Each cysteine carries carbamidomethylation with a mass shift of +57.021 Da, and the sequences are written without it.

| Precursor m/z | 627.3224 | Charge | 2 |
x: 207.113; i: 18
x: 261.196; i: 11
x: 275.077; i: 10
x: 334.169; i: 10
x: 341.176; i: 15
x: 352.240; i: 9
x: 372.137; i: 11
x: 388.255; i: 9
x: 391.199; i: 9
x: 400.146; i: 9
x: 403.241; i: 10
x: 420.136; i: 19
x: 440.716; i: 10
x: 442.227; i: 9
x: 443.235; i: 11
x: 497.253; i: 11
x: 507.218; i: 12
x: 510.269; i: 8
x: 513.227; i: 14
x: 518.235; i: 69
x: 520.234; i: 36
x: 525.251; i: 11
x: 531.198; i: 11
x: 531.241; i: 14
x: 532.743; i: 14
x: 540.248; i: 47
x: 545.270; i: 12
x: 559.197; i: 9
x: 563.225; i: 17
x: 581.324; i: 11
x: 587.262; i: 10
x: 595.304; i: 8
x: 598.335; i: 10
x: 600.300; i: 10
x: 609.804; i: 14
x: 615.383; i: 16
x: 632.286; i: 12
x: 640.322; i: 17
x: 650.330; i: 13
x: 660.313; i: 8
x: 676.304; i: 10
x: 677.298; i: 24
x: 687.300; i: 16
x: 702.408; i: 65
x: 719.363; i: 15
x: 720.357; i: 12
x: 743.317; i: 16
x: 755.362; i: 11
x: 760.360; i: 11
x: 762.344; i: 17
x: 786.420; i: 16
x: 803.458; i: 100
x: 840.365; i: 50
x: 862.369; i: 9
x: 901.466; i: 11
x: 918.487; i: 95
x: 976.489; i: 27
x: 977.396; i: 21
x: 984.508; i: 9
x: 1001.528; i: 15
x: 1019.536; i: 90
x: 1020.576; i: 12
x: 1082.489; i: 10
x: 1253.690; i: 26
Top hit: SFTDTSNLQLK
Reliability: firm
Modifications: none; Formula: C54H88N14O20; Share of listed intensity explained: 34%; Bonds covered: 6 of 10; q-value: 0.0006; Protein match: Mannan-binding lectin serine protease 2 (masp2, A0A6P6J693); Residues the ladder does not order: S1-F2, N7-L8, Q9-K11
Fragment assignments: 803.46 y7 | 918.49 y8 | 1019.54 y9 | 702.41 y6 | 207.11 a2 | 615.38 y5 | 1001.53 y9-H2O | 901.47 y8-NH3 | 388.26 y3 | 510.27 y9²⁺

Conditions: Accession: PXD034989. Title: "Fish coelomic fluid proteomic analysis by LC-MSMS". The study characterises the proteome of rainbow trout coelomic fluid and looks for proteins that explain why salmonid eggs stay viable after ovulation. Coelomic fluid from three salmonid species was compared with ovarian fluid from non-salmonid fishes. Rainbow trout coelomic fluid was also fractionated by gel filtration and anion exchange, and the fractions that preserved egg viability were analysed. The protease here was trypsin. Instrument = timsTOF Pro.